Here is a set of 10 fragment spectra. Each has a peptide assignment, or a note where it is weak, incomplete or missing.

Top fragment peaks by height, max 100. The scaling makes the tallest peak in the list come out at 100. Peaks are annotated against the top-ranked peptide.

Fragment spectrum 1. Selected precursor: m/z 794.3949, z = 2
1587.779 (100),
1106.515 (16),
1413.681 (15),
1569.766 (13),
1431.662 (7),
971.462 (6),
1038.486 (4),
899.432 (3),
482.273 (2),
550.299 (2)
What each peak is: 550.299: y4 | 1106.515: y8 | 1431.662: y11 | 482.273: b4 | 1038.486: b8 | 1413.681: b11 | 1587.779: parent
Interpretation: RPLDTYYEIFDR, probable, 90%
Mass error: +1.5 ppm
Intensity explained: 87%
Species: Clostridioides difficile

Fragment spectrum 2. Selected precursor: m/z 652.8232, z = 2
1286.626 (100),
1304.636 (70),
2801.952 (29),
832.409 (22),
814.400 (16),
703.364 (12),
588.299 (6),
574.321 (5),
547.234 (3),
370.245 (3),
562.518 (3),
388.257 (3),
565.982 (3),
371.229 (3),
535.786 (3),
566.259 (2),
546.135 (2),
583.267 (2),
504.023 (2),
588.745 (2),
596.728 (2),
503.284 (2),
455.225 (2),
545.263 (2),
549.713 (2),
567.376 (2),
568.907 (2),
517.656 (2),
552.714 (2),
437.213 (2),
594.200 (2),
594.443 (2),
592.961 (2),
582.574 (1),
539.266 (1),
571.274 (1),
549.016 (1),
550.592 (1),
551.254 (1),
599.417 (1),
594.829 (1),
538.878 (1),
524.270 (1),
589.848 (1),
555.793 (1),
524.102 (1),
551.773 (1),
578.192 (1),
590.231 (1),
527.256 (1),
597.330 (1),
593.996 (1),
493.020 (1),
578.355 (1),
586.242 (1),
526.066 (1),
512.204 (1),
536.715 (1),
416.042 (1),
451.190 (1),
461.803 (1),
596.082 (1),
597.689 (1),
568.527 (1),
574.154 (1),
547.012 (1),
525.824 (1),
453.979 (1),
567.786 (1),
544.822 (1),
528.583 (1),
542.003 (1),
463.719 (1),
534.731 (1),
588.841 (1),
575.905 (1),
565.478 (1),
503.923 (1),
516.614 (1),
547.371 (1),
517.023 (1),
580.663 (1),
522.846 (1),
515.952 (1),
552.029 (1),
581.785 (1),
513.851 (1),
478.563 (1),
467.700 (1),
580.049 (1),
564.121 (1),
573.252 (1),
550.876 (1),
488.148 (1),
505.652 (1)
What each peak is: 388.257: y3 | 503.284: y4 | 574.321: y5 | 703.364: y6 | 832.409: y7 | 524.270: y9++ | 588.299: y11++ | 370.245: y3-H2O | 371.229: y3-NH3 | 814.400: y7-H2O | 455.225: b5-H2O | 1304.636: parent
Interpretation: EGASKEEADQIK, confident, 99%
Mass error: +4.8 ppm
Intensity explained: 37%
Species: Clostridioides difficile

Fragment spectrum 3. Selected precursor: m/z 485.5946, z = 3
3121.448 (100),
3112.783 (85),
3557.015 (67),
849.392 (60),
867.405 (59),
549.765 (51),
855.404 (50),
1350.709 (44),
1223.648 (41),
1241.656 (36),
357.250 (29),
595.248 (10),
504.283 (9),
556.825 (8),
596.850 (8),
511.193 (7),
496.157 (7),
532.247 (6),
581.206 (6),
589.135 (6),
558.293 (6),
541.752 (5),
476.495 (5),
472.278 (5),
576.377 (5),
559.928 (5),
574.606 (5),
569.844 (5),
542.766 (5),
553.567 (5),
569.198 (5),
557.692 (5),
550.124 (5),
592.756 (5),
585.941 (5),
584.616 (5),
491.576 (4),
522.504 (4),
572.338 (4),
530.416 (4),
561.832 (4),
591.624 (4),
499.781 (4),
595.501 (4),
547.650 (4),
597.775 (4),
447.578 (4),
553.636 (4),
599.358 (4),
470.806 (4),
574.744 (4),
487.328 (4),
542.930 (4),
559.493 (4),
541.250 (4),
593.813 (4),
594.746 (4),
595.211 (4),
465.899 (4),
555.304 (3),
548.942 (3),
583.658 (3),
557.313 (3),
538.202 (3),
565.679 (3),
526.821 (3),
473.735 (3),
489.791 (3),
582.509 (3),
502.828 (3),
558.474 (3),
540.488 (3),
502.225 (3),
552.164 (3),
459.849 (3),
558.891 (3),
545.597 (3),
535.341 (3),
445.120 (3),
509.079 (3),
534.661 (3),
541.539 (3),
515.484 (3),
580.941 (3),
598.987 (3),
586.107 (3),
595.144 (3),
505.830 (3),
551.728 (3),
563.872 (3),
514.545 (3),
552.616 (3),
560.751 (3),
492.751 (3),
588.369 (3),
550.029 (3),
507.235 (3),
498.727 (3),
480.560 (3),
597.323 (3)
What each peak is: 357.250: y3 | 472.278: y4 | 1241.656: y10 | 447.578: y11+++ | 595.248: b5 | 855.404: b7 | 549.765: b9++ | 1223.648: y10-H2O | 541.250: b9-NH3++ | 504.283: int. DFLK
Interpretation: NVEHDFLKDPIK, probable, 90%
Mass error: +3.7 ppm
Intensity explained: 24%
Species: Clostridioides difficile

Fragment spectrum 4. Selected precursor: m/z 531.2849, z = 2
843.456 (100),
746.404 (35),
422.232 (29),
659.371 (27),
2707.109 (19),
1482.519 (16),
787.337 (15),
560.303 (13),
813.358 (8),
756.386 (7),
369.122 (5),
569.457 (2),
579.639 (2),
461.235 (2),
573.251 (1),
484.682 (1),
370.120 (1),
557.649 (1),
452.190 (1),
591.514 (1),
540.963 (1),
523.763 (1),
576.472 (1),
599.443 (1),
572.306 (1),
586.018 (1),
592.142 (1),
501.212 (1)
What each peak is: 461.235: y4 | 560.303: y5 | 659.371: y6 | 746.404: y7 | 843.456: y8 | 422.232: y8++
Interpretation: FAPSVVQGEK, confident, 99%
Mass error: -0.1 ppm
Intensity explained: 70%

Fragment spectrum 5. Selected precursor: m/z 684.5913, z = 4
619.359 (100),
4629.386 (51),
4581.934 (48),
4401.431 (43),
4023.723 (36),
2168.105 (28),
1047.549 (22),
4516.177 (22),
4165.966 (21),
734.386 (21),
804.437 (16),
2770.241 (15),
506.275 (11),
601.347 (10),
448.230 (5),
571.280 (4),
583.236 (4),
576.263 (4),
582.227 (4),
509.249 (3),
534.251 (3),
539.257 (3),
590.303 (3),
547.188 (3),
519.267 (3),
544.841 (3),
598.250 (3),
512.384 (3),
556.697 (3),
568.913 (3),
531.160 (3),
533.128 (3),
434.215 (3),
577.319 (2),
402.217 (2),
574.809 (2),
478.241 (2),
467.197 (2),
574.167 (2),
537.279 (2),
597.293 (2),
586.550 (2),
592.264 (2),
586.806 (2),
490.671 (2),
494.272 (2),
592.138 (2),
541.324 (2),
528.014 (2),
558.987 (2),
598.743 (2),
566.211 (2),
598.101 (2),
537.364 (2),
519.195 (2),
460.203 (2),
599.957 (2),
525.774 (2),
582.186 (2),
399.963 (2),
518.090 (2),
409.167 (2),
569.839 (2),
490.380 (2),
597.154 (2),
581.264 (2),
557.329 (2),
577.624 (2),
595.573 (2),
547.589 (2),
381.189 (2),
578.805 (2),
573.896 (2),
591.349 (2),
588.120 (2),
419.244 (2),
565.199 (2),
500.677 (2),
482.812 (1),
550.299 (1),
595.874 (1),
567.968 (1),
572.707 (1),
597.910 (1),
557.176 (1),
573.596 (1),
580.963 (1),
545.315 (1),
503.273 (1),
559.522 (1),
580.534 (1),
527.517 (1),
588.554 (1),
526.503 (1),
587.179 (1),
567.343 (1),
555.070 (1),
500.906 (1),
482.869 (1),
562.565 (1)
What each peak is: 419.244: y3 | 506.275: y4 | 619.359: y5 | 734.386: y6 | 1047.549: y9 | 494.272: b5 | 402.217: y3-NH3 | 601.347: y5-H2O | 804.437: b9-H2O | 381.189: int. AATH
Interpretation: IAATHAGVTVGEDGGSHQAIEDISLMR, possible, 60%

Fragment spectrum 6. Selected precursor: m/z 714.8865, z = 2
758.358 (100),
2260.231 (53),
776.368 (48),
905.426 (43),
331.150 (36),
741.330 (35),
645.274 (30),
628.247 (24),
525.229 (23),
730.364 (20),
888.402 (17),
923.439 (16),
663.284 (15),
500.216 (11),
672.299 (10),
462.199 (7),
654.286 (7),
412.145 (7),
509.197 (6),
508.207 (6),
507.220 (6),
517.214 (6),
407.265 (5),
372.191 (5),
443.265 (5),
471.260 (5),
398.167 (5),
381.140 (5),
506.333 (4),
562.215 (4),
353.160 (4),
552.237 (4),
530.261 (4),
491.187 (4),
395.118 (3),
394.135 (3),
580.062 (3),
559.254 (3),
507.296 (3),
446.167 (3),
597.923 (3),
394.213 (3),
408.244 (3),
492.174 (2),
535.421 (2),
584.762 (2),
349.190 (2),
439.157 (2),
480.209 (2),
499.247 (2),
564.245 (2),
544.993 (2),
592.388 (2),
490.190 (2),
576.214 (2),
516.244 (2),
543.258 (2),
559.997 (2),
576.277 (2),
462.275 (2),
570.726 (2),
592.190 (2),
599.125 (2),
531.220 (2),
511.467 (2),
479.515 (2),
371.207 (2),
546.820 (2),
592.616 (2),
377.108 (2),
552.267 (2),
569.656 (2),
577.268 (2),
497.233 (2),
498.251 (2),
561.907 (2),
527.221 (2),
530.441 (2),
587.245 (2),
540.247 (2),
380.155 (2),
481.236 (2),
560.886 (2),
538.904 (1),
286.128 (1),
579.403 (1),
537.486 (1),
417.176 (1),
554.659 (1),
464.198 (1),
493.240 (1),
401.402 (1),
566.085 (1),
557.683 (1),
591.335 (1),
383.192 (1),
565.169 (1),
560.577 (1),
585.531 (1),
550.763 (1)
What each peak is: 407.265: y3 | 506.333: y4 | 663.284: b6 | 776.368: b7 | 923.439: b8 | 331.150: b3-H2O | 517.214: b5-H2O | 645.274: b6-H2O | 758.358: b7-H2O | 905.426: b8-H2O | 394.213: int. FVF | 398.167: int. PNGE | 507.296: int. IFVF
Interpretation: HPNGEQIFVFLK, probable, 90%
Mass error: +1.6 ppm
Intensity explained: 45%
Species: Clostridioides difficile

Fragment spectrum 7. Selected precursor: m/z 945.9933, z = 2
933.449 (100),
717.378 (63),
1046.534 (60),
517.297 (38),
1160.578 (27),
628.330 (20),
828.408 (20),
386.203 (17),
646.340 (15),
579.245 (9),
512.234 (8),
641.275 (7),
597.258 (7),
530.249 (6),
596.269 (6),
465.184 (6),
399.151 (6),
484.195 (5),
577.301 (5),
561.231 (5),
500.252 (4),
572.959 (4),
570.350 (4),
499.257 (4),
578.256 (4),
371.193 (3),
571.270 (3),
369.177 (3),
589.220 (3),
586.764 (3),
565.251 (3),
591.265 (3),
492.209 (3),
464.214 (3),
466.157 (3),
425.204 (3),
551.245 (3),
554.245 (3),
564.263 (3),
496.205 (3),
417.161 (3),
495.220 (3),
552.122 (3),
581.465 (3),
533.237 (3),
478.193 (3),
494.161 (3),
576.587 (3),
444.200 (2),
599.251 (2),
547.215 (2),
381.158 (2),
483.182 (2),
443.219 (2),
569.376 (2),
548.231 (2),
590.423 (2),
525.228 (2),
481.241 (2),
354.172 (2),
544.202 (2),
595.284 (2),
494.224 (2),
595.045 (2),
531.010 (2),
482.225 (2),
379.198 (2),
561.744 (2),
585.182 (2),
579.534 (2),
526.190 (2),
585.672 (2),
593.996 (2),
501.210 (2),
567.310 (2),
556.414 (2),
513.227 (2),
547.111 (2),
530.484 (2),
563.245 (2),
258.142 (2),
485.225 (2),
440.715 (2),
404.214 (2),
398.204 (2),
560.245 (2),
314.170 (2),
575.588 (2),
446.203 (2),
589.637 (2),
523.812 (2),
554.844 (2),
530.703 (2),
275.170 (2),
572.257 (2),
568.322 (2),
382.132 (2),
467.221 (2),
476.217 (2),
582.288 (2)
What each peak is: 275.170: y2 | 404.214: y3 | 517.297: y4 | 646.340: y5 | 717.378: y6 | 933.449: y8 | 1046.534: y9 | 1160.578: y10 | 258.142: y2-NH3 | 386.203: y3-H2O | 628.330: y5-H2O | 828.408: b8-NH3 | 314.170: int. AEI | 371.193: int. IEQ | 417.161: int. SEAE
Interpretation: ITITSNTNLSEAEIEQK, confident, 99%
Mass error: +7.3 ppm
Intensity explained: 60%
Species: Clostridioides difficile

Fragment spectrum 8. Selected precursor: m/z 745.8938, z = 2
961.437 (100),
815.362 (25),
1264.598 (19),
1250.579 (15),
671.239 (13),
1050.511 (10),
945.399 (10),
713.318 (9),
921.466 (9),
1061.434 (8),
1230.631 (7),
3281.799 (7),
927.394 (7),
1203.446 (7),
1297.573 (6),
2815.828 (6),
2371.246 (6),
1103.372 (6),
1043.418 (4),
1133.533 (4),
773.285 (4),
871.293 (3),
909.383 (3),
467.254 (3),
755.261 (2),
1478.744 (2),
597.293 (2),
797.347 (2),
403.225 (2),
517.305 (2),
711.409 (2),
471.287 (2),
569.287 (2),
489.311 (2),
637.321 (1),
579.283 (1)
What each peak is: 637.321: y5 | 921.466: y8 | 1050.511: y9 | 1264.598: y11
Interpretation: IIDVEGNITEYPK, probable, 90%
Mass error: +4.4 ppm
Intensity explained: 13%
Species: Clostridioides difficile

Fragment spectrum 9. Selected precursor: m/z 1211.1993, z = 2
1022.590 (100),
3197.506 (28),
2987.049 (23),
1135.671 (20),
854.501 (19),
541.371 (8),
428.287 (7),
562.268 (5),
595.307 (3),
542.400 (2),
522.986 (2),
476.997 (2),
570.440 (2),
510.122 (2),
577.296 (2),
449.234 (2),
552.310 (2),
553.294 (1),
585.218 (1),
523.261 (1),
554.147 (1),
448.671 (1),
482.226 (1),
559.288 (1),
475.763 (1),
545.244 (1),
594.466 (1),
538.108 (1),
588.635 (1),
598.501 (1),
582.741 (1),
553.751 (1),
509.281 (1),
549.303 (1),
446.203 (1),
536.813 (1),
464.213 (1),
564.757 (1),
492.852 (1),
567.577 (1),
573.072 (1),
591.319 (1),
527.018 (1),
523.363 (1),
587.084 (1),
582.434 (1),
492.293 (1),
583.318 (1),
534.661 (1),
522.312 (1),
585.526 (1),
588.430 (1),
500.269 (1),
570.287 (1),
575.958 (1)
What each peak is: 428.287: y4 | 541.371: y5 | 854.501: y8 | 1022.590: y10 | 1135.671: y11 | 482.226: int. PAPTD | 595.307: int. PAPTDI
Interpretation: GVQLVIDAVLDYLPAPTDIPAIK, possible, 60%

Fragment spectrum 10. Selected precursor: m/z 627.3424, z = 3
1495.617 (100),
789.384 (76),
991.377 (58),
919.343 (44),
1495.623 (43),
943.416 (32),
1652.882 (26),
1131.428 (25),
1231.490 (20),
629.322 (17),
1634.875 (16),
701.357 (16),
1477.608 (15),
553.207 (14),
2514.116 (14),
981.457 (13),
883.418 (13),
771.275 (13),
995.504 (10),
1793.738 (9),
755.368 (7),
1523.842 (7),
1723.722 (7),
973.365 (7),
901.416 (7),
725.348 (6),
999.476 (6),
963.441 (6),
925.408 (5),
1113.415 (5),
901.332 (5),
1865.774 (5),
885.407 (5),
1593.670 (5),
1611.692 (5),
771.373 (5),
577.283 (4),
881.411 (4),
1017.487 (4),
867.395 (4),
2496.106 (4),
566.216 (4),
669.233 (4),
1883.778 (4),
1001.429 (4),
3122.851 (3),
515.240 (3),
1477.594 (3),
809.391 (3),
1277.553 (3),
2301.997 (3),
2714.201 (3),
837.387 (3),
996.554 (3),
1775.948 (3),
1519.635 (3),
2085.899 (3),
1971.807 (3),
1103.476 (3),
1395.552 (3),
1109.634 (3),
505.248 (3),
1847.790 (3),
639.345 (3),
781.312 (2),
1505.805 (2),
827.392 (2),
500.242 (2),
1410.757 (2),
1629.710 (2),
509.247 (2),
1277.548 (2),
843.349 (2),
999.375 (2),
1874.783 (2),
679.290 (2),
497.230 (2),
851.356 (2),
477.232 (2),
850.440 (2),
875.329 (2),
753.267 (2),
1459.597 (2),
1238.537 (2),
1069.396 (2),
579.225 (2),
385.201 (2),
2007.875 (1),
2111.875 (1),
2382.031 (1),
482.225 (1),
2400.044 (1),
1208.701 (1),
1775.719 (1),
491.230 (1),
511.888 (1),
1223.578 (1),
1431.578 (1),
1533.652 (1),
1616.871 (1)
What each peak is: 996.554: y8 | 1109.634: y9 | 1208.701: y10 | 1410.757: y12 | 1523.842: y13 | 1652.882: y14 | 1634.875: y14-H2O
Interpretation: NIELSDVILHKDENIK, probable, 90%
Mass error: +0.1 ppm
Intensity explained: 7%
Species: Clostridioides difficile

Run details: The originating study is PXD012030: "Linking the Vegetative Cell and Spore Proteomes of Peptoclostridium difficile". The origin of the sample is Clostridioides difficile 630. The study compares the proteomes of Peptoclostridium difficile vegetative cells and spores. 15N-labelled vegetative cells are mixed with unlabelled spores for relative quantification of proteins shared or specific to each cell form. Experimental condition: strain: 630; method: 15N metabolic labelling; ZIC-HILIC fractionation; nanoLC FT-ICR MS/MS. Peptides were generated by digestion with trypsin.